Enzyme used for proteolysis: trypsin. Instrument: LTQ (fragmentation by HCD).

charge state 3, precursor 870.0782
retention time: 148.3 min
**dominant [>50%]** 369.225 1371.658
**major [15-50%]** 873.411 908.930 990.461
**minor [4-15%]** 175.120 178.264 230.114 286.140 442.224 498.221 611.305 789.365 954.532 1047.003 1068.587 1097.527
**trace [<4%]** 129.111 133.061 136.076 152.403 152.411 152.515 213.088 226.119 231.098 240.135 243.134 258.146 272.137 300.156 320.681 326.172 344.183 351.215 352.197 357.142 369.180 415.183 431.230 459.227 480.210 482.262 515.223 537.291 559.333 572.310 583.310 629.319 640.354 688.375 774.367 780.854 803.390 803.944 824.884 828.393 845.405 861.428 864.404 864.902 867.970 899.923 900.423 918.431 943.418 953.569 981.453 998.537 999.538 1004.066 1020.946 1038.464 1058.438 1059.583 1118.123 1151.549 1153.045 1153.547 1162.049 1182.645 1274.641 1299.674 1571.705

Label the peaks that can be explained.
ion	m/z
y1 +R	175.120
y4 +IRD	559.333
y5 +E	688.375
y7 +DD	918.431
y13 2+	789.365
y14 2+ +A	824.884
y15 2+ +P	873.411
y16 2+ +A	908.930
y17 2+ +Y	990.461
y18 2+ +L	1047.003
y19 2+ +T	1097.527
y20 2+ +E	1162.049
b3 +DGL	286.140
b4 +E	415.183
b6 +TL	629.319
y2-H2O	272.137
y7-H2O	900.423
y13-NH3 2+	780.854
y15-NH3 2+	864.902
y16-H2O 2+	899.923
y17-H2O 2+	981.453
y20-H2O 2+	1153.045
b5-H2O	498.221
b6-H2O	611.305
b7-H2O	774.367
b8-H2O	845.405
a3	258.146
parent-NH3 3+	864.404
internal APA	240.135
internal GLE	300.156
internal LET-H2O	326.172
internal LET	344.183
imm Y	136.076
y20-H2O 2+ isotope	1153.547

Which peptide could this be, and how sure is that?
DGLETLYAPAPQTAFDDDEIRDR
Reliability: 99%